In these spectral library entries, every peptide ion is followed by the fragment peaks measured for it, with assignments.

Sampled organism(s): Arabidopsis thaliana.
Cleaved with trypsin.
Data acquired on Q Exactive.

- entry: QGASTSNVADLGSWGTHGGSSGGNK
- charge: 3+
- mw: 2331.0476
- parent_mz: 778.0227
mass/charge|relative abundance|Annotation
1587.702|3|y17
1516.686|5|y16
1401.644|2|y15
1288.572|12|y14
1231.551|5|y13
1144.512|6|y12
1102.494|7|y24^2
1073.990|6|y23^2
1050.531|4|
1038.471|16|y22^2
1035.475|5|
1027.470|2|b11-NH3
1011.543|11|
994.951|11|y21^2
988.516|6|
961.937|7|
958.428|10|y11
944.430|25|y20^2
935.922|6|b20^2
918.421|9|
913.396|5|b10-H2O
900.911|15|y19^2
860.441|3|
850.438|3|
849.895|5|
843.892|15|y18^2
834.879|3|y18-H2O^2
821.388|2|
800.363|6|y9
794.357|42|y17^2
785.355|5|y17-H2O^2
772.016|100|precursor-H2O^3
766.013|18|
760.676|6|
758.839|8|y16^2
728.322|8|b8-NH3
720.396|7|
701.328|16|y15^2
690.982|3|
678.788|3|
672.281|3|
663.303|10|y8
658.284|3|
644.786|16|y14^2
639.822|3|
633.319|3|
616.274|5|y13^2
572.760|5|y12^2
497.199|2|
479.189|3|
410.164|5|
400.683|3|y9^2
392.158|5|
327.129|3|b4-NH3
299.135|2|
262.117|3|
257.123|5|b3
240.097|5|b3-NH3
216.098|4|internal GAS
186.087|4|b2
169.060|3|b2-NH3
159.089|2|W immonium
153.064|3|
147.112|3|y1
How sure: 99%

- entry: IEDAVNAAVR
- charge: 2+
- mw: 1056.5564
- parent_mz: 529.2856
mass/charge|relative abundance|Annotation
957.378|25|
944.476|33|y9
926.464|5|y9-H2O
872.413|8|
863.295|3|
845.438|3|
832.415|4|
815.435|90|y8
810.307|100|
809.309|35|
792.295|3|
755.348|2|
751.392|5|
743.406|2|
739.276|28|
738.272|13|
718.375|9|
700.409|23|y7
686.313|5|
683.381|5|y7-NH3
652.325|5|
629.372|19|y6
614.328|6|
613.347|4|
607.231|14|
559.304|5|
492.201|12|
484.251|5|
481.243|2|
460.238|9|
458.273|3|
442.228|3|
436.717|2|
416.260|5|y4
413.212|2|
377.177|16|
358.160|13|b3
327.696|4|
318.181|6|
317.216|3|
313.147|2|
286.138|2|internal DAV
273.119|3|
272.171|22|
258.127|4|
247.144|21|
243.133|17|b2
230.113|5|
228.134|5|
219.149|46|
219.113|5|
215.139|27|a2
204.133|2|
200.139|6|
199.180|4|
197.128|2|
191.117|3|
186.123|4|
185.139|5|
175.118|21|y1
173.128|2|
159.113|4|
157.133|7|
147.113|4|
How sure: 99%

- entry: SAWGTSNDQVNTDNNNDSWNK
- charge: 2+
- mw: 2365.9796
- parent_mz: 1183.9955
mass/charge|relative abundance|Annotation
2022.812|13|y18
1864.759|19|y16
1777.725|15|y15
1663.678|16|y14
1548.652|12|y13
1420.606|38|y12
1332.535|5|
1321.535|100|y11
1304.521|19|y11-NH3
1207.492|43|y10
1190.466|5|y10-NH3
1174.984|23|precursor-H2O^2
1166.969|12|
1157.940|7|
1149.958|6|
1105.456|43|
1096.442|20|y19-NH3^2
1074.499|5|
1046.453|12|b10
1028.435|11|b10-H2O
1012.415|12|
991.421|23|y8
974.403|7|y8-NH3
952.403|4|
947.383|8|b9
912.349|6|
877.377|15|y7
860.372|5|
819.329|8|b8
811.405|7|
789.312|5|
763.337|14|y6
702.306|5|
694.507|5|
684.299|5|
661.253|7|
649.293|11|y5
618.242|5|
572.246|5|b6-H2O
558.986|4|
534.263|28|y4
528.219|6|
503.230|5|b5
485.213|7|b5-H2O
475.179|6|
447.233|13|y3
427.160|6|
402.175|10|b4
345.154|9|b3
312.639|3|
310.117|5|
261.158|22|y2
247.250|3|
233.708|3|
228.098|3|
210.089|3|
187.086|6|
159.092|33|W immonium
156.802|2|
153.933|2|
147.112|3|y1
How sure: 99%